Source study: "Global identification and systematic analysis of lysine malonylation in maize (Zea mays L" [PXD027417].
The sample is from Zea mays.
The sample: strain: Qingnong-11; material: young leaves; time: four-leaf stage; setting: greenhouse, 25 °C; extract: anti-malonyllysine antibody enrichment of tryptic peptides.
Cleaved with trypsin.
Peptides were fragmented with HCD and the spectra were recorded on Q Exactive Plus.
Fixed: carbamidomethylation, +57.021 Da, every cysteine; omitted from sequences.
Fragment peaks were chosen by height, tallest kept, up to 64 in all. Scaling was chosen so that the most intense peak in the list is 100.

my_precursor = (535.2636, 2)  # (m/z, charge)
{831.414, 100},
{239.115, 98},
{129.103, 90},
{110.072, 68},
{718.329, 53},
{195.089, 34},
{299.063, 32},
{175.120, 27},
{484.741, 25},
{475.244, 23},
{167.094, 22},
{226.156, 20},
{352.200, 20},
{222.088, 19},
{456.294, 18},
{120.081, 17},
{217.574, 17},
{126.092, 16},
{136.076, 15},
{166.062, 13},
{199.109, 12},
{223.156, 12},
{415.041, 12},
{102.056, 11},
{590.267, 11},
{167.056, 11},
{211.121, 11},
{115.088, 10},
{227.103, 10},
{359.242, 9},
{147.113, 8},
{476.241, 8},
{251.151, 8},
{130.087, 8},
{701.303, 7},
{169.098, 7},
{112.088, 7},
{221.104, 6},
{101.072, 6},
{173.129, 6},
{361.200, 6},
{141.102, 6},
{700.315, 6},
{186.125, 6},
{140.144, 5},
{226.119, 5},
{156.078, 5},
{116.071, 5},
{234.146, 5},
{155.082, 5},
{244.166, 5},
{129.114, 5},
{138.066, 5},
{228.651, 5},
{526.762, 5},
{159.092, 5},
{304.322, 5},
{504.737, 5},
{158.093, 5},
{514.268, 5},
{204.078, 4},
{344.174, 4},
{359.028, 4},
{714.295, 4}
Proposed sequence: THIQDNWR 0.99
Modifications: none
Molecular formula: C46H68N16O14
Precursor mass error: +2.4 ppm
Explained intensity: 51%
Backbone bonds with an ion: 7 of 7
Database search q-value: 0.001
Residues the ladder does not order: none
Ions assigned:
immonium Q	101.072
immonium H	110.072
immonium R-17	112.088
immonium R	129.114
y(1)-17	158.093
immonium W	159.092
y(1)	175.120
a(2)	211.121
b(2)-18	221.104
internal-HI-28	223.156
b(2)	239.115
internal-HI	251.151
y(2)-17	344.174
b(3)	352.200
y(2)	361.200
y(3)	475.244
y(3) M+1	476.241
y(7)^2+	484.741
y(4)	590.267
y(5)-18	700.315
y(5)-17	701.303
y(5)	718.329
y(6)	831.414